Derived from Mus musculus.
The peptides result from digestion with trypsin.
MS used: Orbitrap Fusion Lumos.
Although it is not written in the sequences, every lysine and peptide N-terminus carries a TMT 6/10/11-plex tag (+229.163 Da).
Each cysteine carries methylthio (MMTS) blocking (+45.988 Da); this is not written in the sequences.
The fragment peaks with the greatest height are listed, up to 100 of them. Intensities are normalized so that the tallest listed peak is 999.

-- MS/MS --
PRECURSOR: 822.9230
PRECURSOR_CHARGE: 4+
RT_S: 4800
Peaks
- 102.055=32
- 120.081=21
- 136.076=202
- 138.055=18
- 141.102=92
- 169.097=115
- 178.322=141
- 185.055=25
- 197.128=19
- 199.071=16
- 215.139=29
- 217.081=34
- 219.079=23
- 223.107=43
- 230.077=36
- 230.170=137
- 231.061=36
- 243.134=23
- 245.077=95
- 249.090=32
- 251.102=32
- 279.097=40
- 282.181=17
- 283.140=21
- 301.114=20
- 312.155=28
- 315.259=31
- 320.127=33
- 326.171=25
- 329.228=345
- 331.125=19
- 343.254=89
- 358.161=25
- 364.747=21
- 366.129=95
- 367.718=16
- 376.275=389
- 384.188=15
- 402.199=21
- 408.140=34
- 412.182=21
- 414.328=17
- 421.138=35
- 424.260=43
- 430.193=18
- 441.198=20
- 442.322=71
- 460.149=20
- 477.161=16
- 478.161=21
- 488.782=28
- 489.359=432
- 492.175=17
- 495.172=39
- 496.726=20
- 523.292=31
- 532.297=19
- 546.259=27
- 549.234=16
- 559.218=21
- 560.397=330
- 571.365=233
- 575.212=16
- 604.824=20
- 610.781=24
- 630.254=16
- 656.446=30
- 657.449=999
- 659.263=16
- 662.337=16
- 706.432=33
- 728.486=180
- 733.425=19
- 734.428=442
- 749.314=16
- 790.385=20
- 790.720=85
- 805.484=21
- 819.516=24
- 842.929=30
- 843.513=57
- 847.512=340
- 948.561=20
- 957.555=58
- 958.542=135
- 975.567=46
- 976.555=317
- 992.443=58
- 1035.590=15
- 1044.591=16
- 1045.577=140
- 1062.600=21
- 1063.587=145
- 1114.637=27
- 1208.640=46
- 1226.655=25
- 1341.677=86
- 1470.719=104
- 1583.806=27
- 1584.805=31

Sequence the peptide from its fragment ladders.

Neutral precursor mass: 3287.663 Da, from m/z 822.9230 at charge 4+.

y ladder (C-terminus first), start = water + proton (19.018):
y1 376.275: +357.257 = K(+229.16)
y2 489.359: +113.084 = L/I
y3 560.397: +71.038 = A
y4 657.449: +97.052 = P
y5 728.486: +71.037 = A
y6 843.513: +115.027 = D
y7 957.555: +114.042 = N
Mass difference, last y ion to MH+: 2331.12 = residues not identified by this step

b-ion ladder, read starting at the N-terminus, from a single proton (1.007):
b1 343.254: +342.247 = L/I with the terminal +229.16
b2 442.322: +99.068 = V
b3 571.365: +129.043 = E
b4 734.428: +163.063 = Y
b5 847.512: +113.084 = L/I
b6 976.555: +129.043 = possibly E
b7 1063.587: +87.032 = S
b8 1226.655: +163.068 = Y
b9 1341.677: +115.022 = D
b10 1470.719: +129.042 = E
b11 1583.806: +113.087 = L/I

From b 1583.806, y 957.555 and the neutral mass: 748.32 = residues not identified by this step

Putting the steps together: LVEYL<gap 129.043>SYDEL<gap 748.32>NDAPALK. This is not a full sequence. Leu and Ile weigh the same, so both are written L.

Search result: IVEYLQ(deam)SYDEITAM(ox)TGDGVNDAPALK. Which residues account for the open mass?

Q(deam) accounts for the 129.043 gap (calc. 129.043).
TAM(ox)TGDGV accounts for the 748.32 gap (calc. 748.306).
Calculated mass 3287.652 Da; observed 3287.663 Da.

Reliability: 99%
Peak identities: 102.055 [imm. E] | 136.076 [imm. Y] | 141.102 [int(AP-CO)] | 169.097 [int(AP)] | 197.128 [int(IT-H2O)] | 199.071 [int(Q(deam)S-H2O)] | 215.139 [int(IT)] | 217.081 [int(Q(deam)S)] | 219.079 [int(AM(ox))] | 223.107 [int(SY-CO)] | 230.077 [int(ND)] | 230.170 [cleaved tag] | 243.134 [int(LQ(deam))] | 245.077 [int(DE)] | 249.090 [int(M(ox)T)] | 251.102 [int(SY)] | 279.097 [int(YD)] | 282.181 [int(PAL)] | 301.114 [int(NDA)] | 315.259 [a1] | 320.127 [int(TAM(ox))] | 329.228 [y4++] | 331.125 [int(TGDG)] | 343.254 [b1] | 358.161 [int(DEI)] | 364.747 [y5++] | 366.129 [int(SYD)] | 376.275 [y1] | 408.140 [int(YDE)] | 414.328 [a2] | 421.138 [int(M(ox)TGD)] | 442.322 [b2] | 489.359 [y2] | 495.172 [int(Q(deam)SYD)] | 560.397 [y3] | 571.365 [b3] | 657.449 [y4] | 706.432 [a4] | 728.486 [y5] | 734.428 [b4] | 819.516 [a5] | 843.513 [y6] | 847.512 [b5] | 948.561 [a6] | 957.555 [y7] | 958.542 [b6-H2O] | 976.555 [b6] | 1035.590 [a7] | 1045.577 [b7-H2O] | 1063.587 [b7] | 1208.640 [b8-H2O] | 1226.655 [b8] | 1341.677 [b9] | 1470.719 [b10] | 1583.806 [b11] | 1584.805 [b11 13C]